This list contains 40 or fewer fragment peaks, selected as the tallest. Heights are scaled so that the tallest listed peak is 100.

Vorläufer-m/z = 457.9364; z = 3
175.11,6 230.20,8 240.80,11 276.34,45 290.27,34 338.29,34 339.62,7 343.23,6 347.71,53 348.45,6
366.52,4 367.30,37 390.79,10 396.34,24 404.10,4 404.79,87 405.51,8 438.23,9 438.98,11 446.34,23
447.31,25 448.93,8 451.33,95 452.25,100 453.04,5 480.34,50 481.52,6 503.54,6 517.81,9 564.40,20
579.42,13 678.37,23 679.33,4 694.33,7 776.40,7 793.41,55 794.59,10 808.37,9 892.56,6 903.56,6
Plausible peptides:
- [TMT6plex]-HLVDNLLYR: confident, 99%
Theoretical neutral mass: 1370.7873 Da | Error: +0.0 ppm | Matched intensity: 67% | Cleavages seen: 8 of 8 | Source protein: E3 ubiquitin-protein ligase (PAPYR_5673, A0ABQ8UGX6) | Residues the ladder does not order: none
Labelled peaks: 175.11 [y1] | 240.80 [b2 2+] | 290.27 [b3 2+] | 338.29 [y2] | 347.71 [b4 2+] | 367.30 [b1] | 404.79 [b5 2+] | 438.23 [y7-NH3 2+ or y7-H2O 2+] | 451.33 [y3] | 480.34 [b2] | 481.52 [b2 isotope] | 503.54 [y8 2+] | 517.81 [b7 2+] | 564.40 [y4] | 579.42 [b3] | 678.37 [y5] | 679.33 [y5 isotope] | 694.33 [b4] | 776.40 [y6-NH3] | 793.41 [y6] | 794.59 [y6 isotope] | 808.37 [b5] | 892.56 [y7] | 903.56 [b6-H2O]

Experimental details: Source organism: Paratrimastix pyriformis. The sample: material: cells; tmt channels: differential centrifugation subcellular fractions (LOPIT). The protein sample was treated with trypsin for digestion. The peptide ions were fragmented by CID; the mass spectrometer was Orbitrap Fusion. Fragment tolerance: 0.5 m/z.